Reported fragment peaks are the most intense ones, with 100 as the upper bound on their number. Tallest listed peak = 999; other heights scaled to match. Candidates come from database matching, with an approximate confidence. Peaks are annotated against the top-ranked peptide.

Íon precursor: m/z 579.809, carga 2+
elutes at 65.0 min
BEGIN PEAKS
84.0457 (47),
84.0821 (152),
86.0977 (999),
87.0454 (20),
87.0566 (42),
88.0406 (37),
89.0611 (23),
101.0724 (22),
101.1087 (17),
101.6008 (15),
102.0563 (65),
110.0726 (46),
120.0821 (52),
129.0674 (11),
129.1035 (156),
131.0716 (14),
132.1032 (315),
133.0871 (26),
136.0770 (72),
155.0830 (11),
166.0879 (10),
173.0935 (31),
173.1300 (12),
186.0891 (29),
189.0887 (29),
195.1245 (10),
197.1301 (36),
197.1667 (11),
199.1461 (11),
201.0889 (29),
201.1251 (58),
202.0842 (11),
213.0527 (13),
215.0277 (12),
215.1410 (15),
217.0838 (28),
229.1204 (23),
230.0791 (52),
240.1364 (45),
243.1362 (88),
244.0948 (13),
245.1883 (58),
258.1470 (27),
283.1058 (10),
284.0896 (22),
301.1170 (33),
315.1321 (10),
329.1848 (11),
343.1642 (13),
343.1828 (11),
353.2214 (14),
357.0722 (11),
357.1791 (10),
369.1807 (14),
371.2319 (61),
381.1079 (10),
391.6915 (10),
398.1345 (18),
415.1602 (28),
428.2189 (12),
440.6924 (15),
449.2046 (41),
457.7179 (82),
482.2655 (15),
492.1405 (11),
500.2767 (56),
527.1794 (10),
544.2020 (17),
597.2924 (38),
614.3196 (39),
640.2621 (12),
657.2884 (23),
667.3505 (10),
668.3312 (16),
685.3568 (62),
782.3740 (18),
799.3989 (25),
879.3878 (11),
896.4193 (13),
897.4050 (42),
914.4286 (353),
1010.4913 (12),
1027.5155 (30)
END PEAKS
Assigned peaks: 84.0457 is immonium E-H2O | 84.0821 is immonium K-NH3 | 86.0977 is immonium L/I | 87.0566 is immonium N | 88.0406 is immonium D | 101.1087 is a1 | 102.0563 is immonium E | 132.1032 is y1 | 186.0891 is internal NA | 201.1251 is internal DL-CO | 202.0842 is internal ND-CO | 215.1410 is internal EL-CO | 229.1204 is internal DL | 230.0791 is internal ND | 240.1364 is b2-H2O | 243.1362 is internal EL | 244.0948 is internal EN | 245.1883 is y2 | 258.1470 is b2 | 301.1170 is internal AND | 315.1321 is internal ENA | 343.1642 is internal NDL | 343.1828 is b6 2+ | 353.2214 is b3-H2O | 357.1791 is internal LEN | 371.2319 is b3 | 391.6915 is b7-NH3 2+ | 415.1602 is internal NAND | 428.2189 is internal LENA | 449.2046 is b8-NH3 2+ | 457.7179 is b8 2+ | 482.2655 is b4-H2O | 500.2767 is b4 | 597.2924 is b5-NH3 | 614.3196 is b5 | 667.3505 is b6-H2O | 668.3312 is b6-NH3 | 685.3568 is b6 | 782.3740 is b7-NH3 | 799.3989 is b7 | 896.4193 is b8-H2O | 897.4050 is b8-NH3 | 914.4286 is b8 | 1010.4913 is b9-NH3 | 1027.5155 is b9
Ranking:
1. KELENANDLL - 99%
PTMs: none; Formula: C49H83N13O19; Theoretical neutral mass: 1157.5928 Da; Share of listed intensity explained: 78%; Bond coverage: 8 of 9; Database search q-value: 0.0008; Source protein: Nucleoprotein TPR (TPR, P12270); Taxon: Homo sapiens

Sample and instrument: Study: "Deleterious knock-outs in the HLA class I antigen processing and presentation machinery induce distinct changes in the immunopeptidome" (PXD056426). The specimen is from Homo sapiens. Sample details: strain: HAP1; material: cultured cells; extract: HLA class I immunopeptides (W6/32 immunoprecipitation). Protease treatment was omitted before the peptides were measured. The mass spectrometer used was Q Exactive HF, with HCD as the fragmentation method.